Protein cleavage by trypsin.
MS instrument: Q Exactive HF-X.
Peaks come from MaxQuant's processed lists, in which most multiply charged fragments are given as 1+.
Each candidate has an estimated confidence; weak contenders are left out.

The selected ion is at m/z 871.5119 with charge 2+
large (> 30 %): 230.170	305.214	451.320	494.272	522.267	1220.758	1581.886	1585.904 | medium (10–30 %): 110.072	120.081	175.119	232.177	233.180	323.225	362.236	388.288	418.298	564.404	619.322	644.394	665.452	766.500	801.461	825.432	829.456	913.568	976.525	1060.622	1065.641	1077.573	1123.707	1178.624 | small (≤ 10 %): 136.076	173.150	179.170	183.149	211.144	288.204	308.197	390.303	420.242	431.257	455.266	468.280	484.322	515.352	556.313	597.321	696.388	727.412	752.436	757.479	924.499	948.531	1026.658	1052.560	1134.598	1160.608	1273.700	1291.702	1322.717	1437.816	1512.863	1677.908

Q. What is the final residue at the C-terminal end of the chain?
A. That is lysine (K).

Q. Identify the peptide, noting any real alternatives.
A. [TMTpro]-GC[Carbamidomethyl]PPLFTTLK[TMTpro] - 99%

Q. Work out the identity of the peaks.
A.
451.320 → y_1
564.404 → y_2
665.452 → y_3
766.500 → y_4
913.568 → y_5
1026.658 → y_6
1123.707 → y_7
1220.758 → y_8
362.236 → b_1
522.267 → b_2
619.322 → b_3
829.456 → b_5
976.525 → b_6
1077.573 → b_7
1178.624 → b_8
1291.702 → b_9
1160.608 → b_8-H2O
1273.700 → b_9-H2O
494.272 → a_2
801.461 → a_5
948.531 → a_6
183.149 → int PL-CO
211.144 → int PL
308.197 → int PPL
455.266 → int PPLF
556.313 → int PPLFT
120.081 → immonium F
305.214 → whole tag

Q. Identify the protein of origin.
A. N-alpha-acetyltransferase 16, NatA auxiliary subunit (NAA16, A0A9F2R8W4), residues 287 to 296.

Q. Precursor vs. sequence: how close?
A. -0.1 ppm, based on a calculated m/z of 871.5120.

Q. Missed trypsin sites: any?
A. No site was missed.